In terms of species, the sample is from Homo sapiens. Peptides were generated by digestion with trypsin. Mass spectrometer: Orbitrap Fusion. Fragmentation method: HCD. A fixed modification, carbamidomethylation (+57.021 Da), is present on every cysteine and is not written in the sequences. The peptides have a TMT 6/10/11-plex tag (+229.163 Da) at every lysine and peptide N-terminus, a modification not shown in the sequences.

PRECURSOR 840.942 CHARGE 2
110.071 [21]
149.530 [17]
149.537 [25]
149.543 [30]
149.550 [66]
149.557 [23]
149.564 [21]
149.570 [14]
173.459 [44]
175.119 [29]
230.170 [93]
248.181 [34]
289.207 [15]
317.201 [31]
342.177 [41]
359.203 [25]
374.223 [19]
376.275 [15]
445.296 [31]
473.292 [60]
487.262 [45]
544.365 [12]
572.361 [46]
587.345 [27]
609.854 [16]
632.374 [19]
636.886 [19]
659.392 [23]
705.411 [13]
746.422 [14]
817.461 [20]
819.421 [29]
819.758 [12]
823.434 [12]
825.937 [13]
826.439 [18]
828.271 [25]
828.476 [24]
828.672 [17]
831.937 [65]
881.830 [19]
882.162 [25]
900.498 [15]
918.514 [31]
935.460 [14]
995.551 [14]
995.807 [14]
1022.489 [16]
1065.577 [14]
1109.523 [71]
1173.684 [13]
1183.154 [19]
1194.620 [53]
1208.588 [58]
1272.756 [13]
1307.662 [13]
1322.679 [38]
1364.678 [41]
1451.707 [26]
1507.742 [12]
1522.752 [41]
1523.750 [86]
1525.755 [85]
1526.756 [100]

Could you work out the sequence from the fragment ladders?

The precursor sits at m/z 840.942 with charge 2+, so the neutral mass is 1679.869 Da.

y fragments, read from the C-terminus, starting with one water and one proton (19.018):
y1 175.119: +156.101 = R
y3 359.203: +184.084 = maybe P + S; order not shown
y4 487.262: +128.059 = Q
y? 935.460: +448.198 = an unassigned stretch
y? 1022.489: +87.029 = S
y? 1109.523: +87.034 = S
y? 1208.588: +99.065 = V
y? 1307.662: +99.074 = V
y? 1364.678: +57.016 = G
Final y -> MH+: 316.20 = S with the terminal +229.16

b ladder as read from the N-terminus, with a proton (1.007) as the base:
b1 317.201: +316.194 = S with the terminal +229.16
b2 374.223: +57.022 = G
b3 473.292: +99.069 = V
b4 572.361: +99.069 = V
b5 659.392: +87.031 = S
b6 746.422: +87.030 = S
b7 817.461: +71.039 = A
b8 918.514: +101.053 = T
b9 1065.577: +147.063 = F
b10 1194.620: +129.043 = E
b11 1322.679: +128.059 = Q
From: last b ion; to: whole peptide (MH+ - H2O); difference: 340.19 = an unassigned stretch

From these steps alone: SGVVSSATFEQ(184.084 Da)R.

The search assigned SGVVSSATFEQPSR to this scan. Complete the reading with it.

184.084 Da is PS, whose residues add up to 184.085.
The whole peptide comes to 1679.868 Da, against 1679.869 measured.

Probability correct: 99%
Ions assigned: y1 = 175.119, cleaved tag = 230.170, a1 = 289.207, b1 = 317.201, y3-NH3 = 342.177, y3 = 359.203, b2 = 374.223, a3 = 445.296, b3 = 473.292, y4 = 487.262, a4 = 544.365, b4 = 572.361, b5 = 659.392, b6 = 746.422, b7 = 817.461, precursor-H2O²⁺ = 831.937, b8-H2O = 900.498, b8 = 918.514, y8 = 935.460, y9 = 1022.489, b9 = 1065.577, y10 = 1109.523, b10 = 1194.620, y11 = 1208.588, y12 = 1307.662, b11 = 1322.679, y13 = 1364.678